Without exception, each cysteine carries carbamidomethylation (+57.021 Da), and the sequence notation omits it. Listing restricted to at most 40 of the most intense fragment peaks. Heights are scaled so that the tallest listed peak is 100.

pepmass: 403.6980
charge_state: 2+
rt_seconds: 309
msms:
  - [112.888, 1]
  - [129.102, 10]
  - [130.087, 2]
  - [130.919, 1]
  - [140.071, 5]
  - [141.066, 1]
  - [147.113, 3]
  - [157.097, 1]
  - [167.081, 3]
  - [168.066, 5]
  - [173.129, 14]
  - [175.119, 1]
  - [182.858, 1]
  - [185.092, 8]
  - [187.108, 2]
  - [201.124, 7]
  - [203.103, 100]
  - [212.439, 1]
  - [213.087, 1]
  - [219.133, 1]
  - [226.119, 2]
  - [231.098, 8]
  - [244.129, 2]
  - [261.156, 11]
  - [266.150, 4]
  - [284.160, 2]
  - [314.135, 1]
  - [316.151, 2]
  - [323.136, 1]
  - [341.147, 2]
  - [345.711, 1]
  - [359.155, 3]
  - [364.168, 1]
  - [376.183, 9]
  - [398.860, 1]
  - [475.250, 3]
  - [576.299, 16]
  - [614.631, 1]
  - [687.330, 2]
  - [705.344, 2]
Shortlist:
1) TETVDNK (0.99)
Molecular formula: C32H55N9O15
Share of listed intensity explained: 80%
Observed mass: 805.381 Da
Cleavage: one end was not made by the enzyme
Peak labels: {"a2": 203.103, "y5": 576.299, "internal TV-CO": 173.129, "y2": 261.156, "y1-H2O": 129.102, "y3": 376.183, "b2": 231.098, "internal TV": 201.124, "y4": 475.250, "y3-NH3": 359.155, "y1": 147.113, "y2-NH3": 244.129, "y6-H2O": 687.330, "y6": 705.344, "internal TVD": 316.151, "y1-NH3": 130.087, "b2-H2O": 213.087, "b3-H2O": 314.135}

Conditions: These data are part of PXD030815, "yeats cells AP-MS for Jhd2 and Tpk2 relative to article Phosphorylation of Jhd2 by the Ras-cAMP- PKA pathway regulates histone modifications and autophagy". Derived from Saccharomyces cerevisiae. Experimental condition: material: affinity-purified protein complexes from cell lysate; medium: YPD rich medium; time: grown to OD600 1.0; extract: anti-FLAG or IgG bead affinity purification, on-bead trypsin digest. The protein sample was treated with trypsin for digestion. MS/MS on Q Exactive HF, fragmentation by HCD.